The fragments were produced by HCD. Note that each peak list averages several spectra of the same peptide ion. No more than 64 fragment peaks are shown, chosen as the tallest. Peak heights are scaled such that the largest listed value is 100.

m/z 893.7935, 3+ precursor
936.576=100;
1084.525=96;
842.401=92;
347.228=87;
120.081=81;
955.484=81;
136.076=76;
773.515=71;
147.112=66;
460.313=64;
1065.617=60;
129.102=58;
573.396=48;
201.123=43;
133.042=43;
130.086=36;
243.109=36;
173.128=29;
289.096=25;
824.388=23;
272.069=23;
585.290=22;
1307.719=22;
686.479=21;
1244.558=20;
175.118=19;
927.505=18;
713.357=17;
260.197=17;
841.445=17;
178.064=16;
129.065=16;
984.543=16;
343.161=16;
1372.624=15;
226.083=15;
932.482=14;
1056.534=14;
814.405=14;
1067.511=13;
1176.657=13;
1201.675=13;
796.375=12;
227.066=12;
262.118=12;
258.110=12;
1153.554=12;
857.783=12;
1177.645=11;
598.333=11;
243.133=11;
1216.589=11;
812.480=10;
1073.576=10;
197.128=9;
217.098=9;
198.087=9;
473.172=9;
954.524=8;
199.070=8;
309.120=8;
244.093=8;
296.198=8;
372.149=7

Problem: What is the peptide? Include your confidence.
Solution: ITDVRQEIEC[Carbamidomethyl]QNQEYSLLLSIK
Match probability: 0.99

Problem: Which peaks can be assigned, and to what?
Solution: 129.102: y1-H2O+ | 130.086: y1-NH3+ | 133.042: immonium C(cam) | 136.076: immonium Y | 147.112: y1+ | 173.128: int. SL-CO | 197.128: b2-H2O+ | 201.123: int. SL | 243.109: int. QN | 243.133: int. EI | 258.110: int. QE | 260.197: y2+ | 289.096: int. C[Carbamidomethyl]Q | 347.228: y3+ | 372.149: int. NQE | 460.313: y4+ | 573.396: y5+ | 686.479: y6+ | 773.515: y7+ | 936.576: y8+ | 1065.617: y9+ | 1176.657: y10-NH3+ | 1177.645: y10-NH3+ M+1 | 1307.719: y11+

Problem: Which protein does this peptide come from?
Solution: Keratin, type I cytoskeletal 9 (KRT9, P35527), residues 423 to 444.

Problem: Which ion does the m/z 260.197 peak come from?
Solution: Ion: y2+. m/z: 260.197. Corresponds to the last 2 residues (IK), charge 1+.

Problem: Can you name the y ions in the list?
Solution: y1, y2, y3, y4, y5, y6, y7, y8, y9 and y11.

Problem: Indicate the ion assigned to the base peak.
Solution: Peak at m/z 936.576, assigned y8+: the last 8 residues (YSLLLSIK), charge 1+.